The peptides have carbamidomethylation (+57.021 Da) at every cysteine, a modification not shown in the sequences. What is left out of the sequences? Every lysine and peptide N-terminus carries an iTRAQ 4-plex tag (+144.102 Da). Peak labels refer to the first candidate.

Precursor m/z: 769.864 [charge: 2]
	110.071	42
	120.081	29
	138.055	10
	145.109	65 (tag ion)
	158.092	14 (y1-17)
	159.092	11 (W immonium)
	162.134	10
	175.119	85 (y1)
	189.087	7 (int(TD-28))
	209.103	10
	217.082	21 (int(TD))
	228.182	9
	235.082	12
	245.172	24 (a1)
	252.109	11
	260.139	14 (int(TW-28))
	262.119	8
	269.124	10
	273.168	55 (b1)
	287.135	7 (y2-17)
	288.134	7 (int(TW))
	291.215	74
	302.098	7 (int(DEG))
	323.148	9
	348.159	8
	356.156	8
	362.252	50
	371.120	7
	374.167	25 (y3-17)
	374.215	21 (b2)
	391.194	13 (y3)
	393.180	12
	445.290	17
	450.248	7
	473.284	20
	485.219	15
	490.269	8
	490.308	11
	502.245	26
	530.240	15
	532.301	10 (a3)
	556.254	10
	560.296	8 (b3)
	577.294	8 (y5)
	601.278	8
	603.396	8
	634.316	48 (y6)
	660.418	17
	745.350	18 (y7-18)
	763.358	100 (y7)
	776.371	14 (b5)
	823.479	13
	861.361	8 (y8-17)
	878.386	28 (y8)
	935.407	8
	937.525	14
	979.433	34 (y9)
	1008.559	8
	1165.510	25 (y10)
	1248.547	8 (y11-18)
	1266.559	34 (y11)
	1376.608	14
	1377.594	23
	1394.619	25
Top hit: QTWTDEGSVSER (almost certain)
PTMs: only the fixed ones
Calculated mass: 1537.7130 Da
Backbone bonds with an ion: 9 of 11
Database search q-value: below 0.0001
Taxon: Mus musculus
Precursor neutral mass: 1537.713 Da
Order taken from the database: S8-V9, S10-E11

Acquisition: The material is from Mus musculus. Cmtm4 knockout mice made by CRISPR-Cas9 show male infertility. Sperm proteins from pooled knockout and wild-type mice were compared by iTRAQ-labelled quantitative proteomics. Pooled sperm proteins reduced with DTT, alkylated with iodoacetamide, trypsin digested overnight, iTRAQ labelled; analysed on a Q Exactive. Enzymatic digestion was performed using trypsin. MS instrument: Q Exactive.